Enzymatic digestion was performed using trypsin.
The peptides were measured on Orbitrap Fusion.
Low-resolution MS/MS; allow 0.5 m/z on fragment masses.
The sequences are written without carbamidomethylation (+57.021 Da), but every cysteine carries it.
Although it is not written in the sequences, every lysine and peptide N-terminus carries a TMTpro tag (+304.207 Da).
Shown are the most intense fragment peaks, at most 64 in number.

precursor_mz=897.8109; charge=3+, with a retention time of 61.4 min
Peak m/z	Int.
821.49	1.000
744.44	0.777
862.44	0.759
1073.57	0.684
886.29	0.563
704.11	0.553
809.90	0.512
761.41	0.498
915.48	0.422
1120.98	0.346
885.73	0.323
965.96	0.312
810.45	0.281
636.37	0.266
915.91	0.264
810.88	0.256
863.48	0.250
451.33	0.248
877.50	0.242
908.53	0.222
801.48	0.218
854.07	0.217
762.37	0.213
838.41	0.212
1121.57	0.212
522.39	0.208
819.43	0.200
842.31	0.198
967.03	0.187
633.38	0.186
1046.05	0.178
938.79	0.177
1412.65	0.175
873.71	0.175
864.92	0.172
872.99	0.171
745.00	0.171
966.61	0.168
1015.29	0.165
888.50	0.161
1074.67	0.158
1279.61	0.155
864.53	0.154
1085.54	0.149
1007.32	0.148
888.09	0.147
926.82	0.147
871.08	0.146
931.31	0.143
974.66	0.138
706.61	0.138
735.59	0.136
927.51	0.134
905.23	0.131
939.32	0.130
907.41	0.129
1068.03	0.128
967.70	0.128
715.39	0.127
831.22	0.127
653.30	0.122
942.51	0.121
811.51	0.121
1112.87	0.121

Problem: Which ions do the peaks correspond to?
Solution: y1 +K at 451.33; y2 +A at 522.39; y3 +N at 636.37; y5 +GQ at 821.49; y6 +S at 908.53; y9 +GQW at 1279.61; y10^2 +Q at 704.11; y12^2 +PN at 809.90; y14^2 +PN at 915.48; y15^2 +T at 965.96; b3 +SQI at 633.38; b5 +QT at 862.44; b7 +PN at 1073.57; b10 +PNQ at 1412.65; b11^2 +G at 735.59; b17^2 at 1085.54; b18^2 +A at 1120.98; b4-17 at 744.44; b6-17 at 942.51; b4 or y11^2 at 761.41; b5 isotope at 863.48; b7 isotope at 1074.67

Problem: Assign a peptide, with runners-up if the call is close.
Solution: SQIQTPNPNQGQWSGQNAK
Conf.: very strong

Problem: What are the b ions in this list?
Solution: b3, b5, b7, b10, b11, b17 and b18.

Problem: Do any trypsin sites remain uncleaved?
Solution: There are none.

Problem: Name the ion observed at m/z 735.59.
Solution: The ion b11^2 accounts for m/z 735.59: the first 11 residues (SQIQTPNPNQG), charge 2+.